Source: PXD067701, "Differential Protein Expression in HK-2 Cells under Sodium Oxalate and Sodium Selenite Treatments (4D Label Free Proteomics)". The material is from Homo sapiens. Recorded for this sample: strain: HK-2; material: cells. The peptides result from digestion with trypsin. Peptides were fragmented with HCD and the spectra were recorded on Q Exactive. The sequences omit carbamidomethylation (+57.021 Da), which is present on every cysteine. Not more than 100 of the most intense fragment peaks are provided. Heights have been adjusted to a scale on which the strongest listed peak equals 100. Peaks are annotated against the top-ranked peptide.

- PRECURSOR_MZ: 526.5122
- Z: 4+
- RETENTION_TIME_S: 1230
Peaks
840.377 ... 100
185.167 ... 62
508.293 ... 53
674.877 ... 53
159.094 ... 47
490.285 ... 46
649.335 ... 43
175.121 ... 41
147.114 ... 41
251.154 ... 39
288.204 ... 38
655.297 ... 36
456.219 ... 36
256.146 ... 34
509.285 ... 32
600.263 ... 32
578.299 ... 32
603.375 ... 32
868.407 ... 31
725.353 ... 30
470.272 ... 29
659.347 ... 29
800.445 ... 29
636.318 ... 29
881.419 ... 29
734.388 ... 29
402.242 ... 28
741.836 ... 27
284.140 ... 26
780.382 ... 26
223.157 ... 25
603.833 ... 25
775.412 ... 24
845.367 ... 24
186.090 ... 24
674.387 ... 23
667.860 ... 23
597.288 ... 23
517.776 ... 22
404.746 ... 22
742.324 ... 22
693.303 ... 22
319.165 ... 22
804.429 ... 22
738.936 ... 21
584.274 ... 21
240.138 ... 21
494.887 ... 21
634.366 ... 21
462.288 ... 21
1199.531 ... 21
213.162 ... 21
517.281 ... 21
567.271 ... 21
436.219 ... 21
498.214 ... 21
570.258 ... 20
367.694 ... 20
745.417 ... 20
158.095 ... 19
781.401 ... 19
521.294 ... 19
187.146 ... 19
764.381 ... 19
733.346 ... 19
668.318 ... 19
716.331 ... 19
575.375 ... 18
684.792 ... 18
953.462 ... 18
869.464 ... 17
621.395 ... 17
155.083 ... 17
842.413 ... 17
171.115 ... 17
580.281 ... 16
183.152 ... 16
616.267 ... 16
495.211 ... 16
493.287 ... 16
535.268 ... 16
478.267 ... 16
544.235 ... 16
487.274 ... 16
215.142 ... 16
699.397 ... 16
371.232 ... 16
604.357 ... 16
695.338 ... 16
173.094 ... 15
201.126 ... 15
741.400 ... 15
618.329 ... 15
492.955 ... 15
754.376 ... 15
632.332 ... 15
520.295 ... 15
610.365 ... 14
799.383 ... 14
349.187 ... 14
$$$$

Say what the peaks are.
147.114  y(1)
319.165  y(3)
456.219  y(4)
1199.531  y(11)
600.263  y(11)++
693.303  y(12)++
741.836  y(13)++
494.887  y(13)+++
371.232  b(3)
508.293  b(4)
684.792  y(12)-NH3++
240.138  b(2)-H2O
490.285  b(4)-H2O
603.375  b(5)-H2O
604.357  b(5)-NH3
159.094  W immonium

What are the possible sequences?
EKLHIPWGDNSNQQHGDK
Match probability: 99%

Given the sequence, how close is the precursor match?
A theoretical m/z of 526.5055 puts the error at +12.7 ppm.

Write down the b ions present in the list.
b3 and b4.

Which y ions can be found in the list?
y1, y3, y4, y11, y12 and y13.

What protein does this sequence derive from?
Guanine nucleotide-binding protein subunit alpha-13 (GNA13, Q14344), residues 104 to 121.